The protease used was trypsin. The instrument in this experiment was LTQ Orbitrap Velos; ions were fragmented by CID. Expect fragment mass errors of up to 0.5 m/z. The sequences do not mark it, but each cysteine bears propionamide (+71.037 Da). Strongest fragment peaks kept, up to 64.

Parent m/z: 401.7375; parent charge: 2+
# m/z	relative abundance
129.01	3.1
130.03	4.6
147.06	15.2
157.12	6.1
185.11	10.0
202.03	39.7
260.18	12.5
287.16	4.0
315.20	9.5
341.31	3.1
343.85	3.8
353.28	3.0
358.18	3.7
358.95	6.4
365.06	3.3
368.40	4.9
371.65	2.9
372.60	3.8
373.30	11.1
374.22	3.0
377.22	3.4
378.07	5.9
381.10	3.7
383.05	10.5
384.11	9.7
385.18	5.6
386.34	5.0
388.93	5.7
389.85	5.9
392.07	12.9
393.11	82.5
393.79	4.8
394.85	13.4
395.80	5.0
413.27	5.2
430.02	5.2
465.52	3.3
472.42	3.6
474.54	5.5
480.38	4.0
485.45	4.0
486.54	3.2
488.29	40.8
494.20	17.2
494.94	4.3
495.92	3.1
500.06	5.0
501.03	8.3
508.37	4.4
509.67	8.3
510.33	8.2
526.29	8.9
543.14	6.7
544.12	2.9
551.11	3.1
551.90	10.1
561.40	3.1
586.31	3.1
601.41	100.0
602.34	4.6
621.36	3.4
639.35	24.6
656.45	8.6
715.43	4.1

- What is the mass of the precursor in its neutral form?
  801.460 Da, found by subtracting 1.00728 from the m/z and multiplying the difference by 2.

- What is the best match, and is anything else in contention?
  - SNIDILK - 99%

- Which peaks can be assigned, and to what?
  {"y1+ +K": 147.06, "y2+ +L": 260.18, "y3+ +I": 373.30, "y4+ +D": 488.29, "y5+ +I": 601.41, "y6+ +N": 715.43, "b2+ +SN": 202.03, "b3+ +I": 315.20, "b6+ +DIL": 656.45, "y1-NH3+": 130.03, "b2-NH3+": 185.11, "b5-NH3+": 526.29, "b6-NH3+": 639.35, "a3+": 287.16, "precursor-H2O++": 393.11, "y3+ iso1": 374.22, "y5+ iso1": 602.34}

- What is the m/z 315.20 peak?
  m/z 315.20 represents b3+, namely the first 3 residues (SNI), charge 1+.

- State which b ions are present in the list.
  b2, b3 and b6.